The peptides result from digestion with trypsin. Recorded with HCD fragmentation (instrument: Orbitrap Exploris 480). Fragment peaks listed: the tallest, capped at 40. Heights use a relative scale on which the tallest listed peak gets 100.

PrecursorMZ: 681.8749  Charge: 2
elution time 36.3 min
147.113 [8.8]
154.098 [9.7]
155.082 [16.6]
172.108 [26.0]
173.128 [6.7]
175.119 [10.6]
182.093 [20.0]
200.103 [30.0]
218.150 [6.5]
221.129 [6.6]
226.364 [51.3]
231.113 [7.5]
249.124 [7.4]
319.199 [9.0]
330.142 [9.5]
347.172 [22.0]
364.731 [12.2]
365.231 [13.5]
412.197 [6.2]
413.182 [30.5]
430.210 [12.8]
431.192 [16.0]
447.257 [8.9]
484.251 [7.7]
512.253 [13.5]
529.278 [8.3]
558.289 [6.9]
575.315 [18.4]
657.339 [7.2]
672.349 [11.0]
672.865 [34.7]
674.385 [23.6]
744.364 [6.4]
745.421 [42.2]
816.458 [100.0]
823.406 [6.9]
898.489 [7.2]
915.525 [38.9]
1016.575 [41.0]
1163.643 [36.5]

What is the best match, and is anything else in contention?
QAFTVAAVQQTAK [99%]

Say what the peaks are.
{"y1": 147.113, "a2": 172.108, "b2-18": 182.093, "b2": 200.103, "y2": 218.150, "int FT-28": 221.129, "int FT-18": 231.113, "int FT": 249.124, "y3": 319.199, "b3-17": 330.142, "b3": 347.172, "b4-18": 430.210, "b4-17": 431.192, "y4": 447.257, "b5-18": 529.278, "y5-17": 558.289, "y5": 575.315, "precursor-18^2": 672.865, "y6": 674.385, "y7": 745.421, "y8": 816.458, "y9": 915.525, "y10": 1016.575, "y11": 1163.643}

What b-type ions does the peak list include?
b2 and b3.

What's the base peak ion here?
The peak at m/z 816.458 is assigned to y8, which represents the last 8 residues (AAVQQTAK), charge 1+.

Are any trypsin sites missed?
Count: 0.